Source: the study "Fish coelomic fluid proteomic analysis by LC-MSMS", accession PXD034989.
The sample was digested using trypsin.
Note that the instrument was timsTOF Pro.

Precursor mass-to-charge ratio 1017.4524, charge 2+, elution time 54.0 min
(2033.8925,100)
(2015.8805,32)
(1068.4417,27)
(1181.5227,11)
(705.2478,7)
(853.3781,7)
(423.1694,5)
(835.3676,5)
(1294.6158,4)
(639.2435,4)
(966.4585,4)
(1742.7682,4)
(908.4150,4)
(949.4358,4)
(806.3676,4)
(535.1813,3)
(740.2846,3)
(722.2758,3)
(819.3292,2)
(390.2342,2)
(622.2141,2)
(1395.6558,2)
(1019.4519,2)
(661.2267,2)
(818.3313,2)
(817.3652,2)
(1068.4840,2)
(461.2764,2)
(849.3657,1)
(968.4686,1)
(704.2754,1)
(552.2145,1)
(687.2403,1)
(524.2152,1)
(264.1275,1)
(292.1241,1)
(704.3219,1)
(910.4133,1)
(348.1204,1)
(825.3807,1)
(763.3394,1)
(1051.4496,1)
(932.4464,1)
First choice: QYMESTLIC(+57.02)TC(+57.02)EGASGVK, confident, 99%
Modified residues: carbamidomethylation on C9 and carbamidomethylation on C11
Order taken from the database: Q1-Y2, T10-G13, S15-K18
Peak identities: 390.2342 = y4; 461.2764 = y5; 908.4150 = y9; 1068.4417 = y10; 1181.5227 = y11; 1294.6158 = y12; 1395.6558 = y13; 806.3676 = y15^2+; 1742.7682 = y16; 292.1241 = b2; 423.1694 = b3; 552.2145 = b4; 639.2435 = b5; 740.2846 = b6; 853.3781 = b7; 966.4585 = b8; 535.1813 = b4-17; 622.2141 = b5-17; 722.2758 = b6-18; 835.3676 = b7-18; 949.4358 = b8-17; 524.2152 = a4; 825.3807 = a7; 2033.8925 = p; 348.1204 = internal-MES